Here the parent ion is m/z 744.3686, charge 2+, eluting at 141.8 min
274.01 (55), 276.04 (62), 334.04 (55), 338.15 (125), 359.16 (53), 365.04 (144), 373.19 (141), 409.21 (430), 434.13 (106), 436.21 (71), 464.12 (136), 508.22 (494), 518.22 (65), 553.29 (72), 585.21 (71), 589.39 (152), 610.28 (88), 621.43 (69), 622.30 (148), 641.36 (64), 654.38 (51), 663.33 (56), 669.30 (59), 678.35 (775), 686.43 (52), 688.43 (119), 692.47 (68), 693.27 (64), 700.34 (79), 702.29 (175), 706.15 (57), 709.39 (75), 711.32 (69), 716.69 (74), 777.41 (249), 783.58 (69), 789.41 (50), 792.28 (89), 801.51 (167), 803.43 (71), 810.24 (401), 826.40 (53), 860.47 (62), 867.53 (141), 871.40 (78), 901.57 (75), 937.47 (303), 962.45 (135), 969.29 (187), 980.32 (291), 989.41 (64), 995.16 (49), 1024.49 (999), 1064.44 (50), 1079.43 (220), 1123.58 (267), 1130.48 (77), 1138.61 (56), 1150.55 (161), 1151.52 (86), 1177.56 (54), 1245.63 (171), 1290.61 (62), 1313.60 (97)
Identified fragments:
338.15	y2 +YR
409.21	y3 +A
508.22	y4 +V
621.43	y5 +I
678.35	y6 +G
777.41	y7 +V
937.47	y8 +C(cam)
1024.49	y9 +S
1123.58	y10 +V
365.04	b3 +GFC(cam)
464.12	b4 +V
711.32	b6 +SC(cam)
810.24	b7 +V
980.32	b9 +GI
1079.43	b10 +V
1150.55	b11 +A
1313.60	b12 +Y
792.28	b7-H2O
962.45	b9-H2O
436.21	a4
1151.52	b11 iso1
Top candidate: GFC(cam)VSC(cam)VGIVAYR (0.99)
Observed mass: 1486.723 Da

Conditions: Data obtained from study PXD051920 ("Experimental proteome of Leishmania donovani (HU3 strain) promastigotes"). The biological source of the sample is Leishmania donovani. The sample: strain: HU3; material: promastigote cells; time: mid-logarithmic growth phase; medium: RPMI with 10% fetal bovine serum and hemin. The enzyme used for digestion was trypsin. Data acquired on LTQ Orbitrap Velos. The fragment scans are low resolution (about ±0.5 m/z).